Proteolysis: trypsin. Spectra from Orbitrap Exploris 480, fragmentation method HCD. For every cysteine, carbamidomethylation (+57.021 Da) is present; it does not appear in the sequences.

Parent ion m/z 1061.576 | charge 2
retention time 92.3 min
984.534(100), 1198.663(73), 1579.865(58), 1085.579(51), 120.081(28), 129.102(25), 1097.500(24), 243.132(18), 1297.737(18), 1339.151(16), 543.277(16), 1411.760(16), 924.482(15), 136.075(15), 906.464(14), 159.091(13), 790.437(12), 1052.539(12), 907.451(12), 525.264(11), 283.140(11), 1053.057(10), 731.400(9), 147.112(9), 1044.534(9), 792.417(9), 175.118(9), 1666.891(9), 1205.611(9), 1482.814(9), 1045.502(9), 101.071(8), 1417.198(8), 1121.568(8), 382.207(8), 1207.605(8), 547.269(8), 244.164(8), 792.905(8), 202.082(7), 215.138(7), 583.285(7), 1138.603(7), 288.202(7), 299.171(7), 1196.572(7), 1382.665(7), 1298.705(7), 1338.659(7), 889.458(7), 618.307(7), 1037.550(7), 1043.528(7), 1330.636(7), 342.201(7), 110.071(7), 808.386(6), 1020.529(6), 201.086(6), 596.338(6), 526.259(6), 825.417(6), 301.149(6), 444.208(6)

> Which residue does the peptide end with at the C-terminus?
Residue: lysine (K).

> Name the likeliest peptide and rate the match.
ELVNSPANVLTPGVLAEEAAK
Certainty: 99%

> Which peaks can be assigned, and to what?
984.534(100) y10, 1198.663(73) y12, 1579.865(58) y16, 1085.579(51) y11, 120.081(28) ?, 129.102(25) y1-H2O, 1097.500(24) ?, 243.132(18) b2, 1297.737(18) y13, 1339.151(16) ?, 543.277(16) b5, 1411.760(16) y14, 924.482(15) b9, 136.075(15) ?, 906.464(14) b9-H2O, 159.091(13) ?, 790.437(12) y16^2, 1052.539(12) ?, 907.451(12) b9-NH3, 525.264(11) b5-H2O, 283.140(11) int PAN, 1053.057(10) prec-NH3^2, 731.400(9) y7, 147.112(9) y1, 1044.534(9) ?, 792.417(9) ?, 175.118(9) ?, 1666.891(9) y17, 1205.611(9) ?, 1482.814(9) y15, 1045.502(9) ?, 101.071(8) ?, 1417.198(8) ?, 1121.568(8) b11-NH3, 382.207(8) int PANV, 1207.605(8) ?, 547.269(8) y5, 244.164(8) ?, 792.905(8) ?, 202.082(7) int NS, 215.138(7) a2, 583.285(7) ?, 1138.603(7) b11, 288.202(7) ?, 299.171(7) ?, 1196.572(7) ?, 1382.665(7) ?, 1298.705(7) ?, 1338.659(7) ?, 889.458(7) ?, 618.307(7) y6, 1037.550(7) b10, 1043.528(7) ?, 1330.636(7) ?, 342.201(7) b3, 110.071(7) ?, 808.386(6) b8-NH3, 1020.529(6) b10-NH3, 201.086(6) int AE, 596.338(6) int PANVLT, 526.259(6) ?, 825.417(6) b8, 301.149(6) int VNS, 444.208(6) ?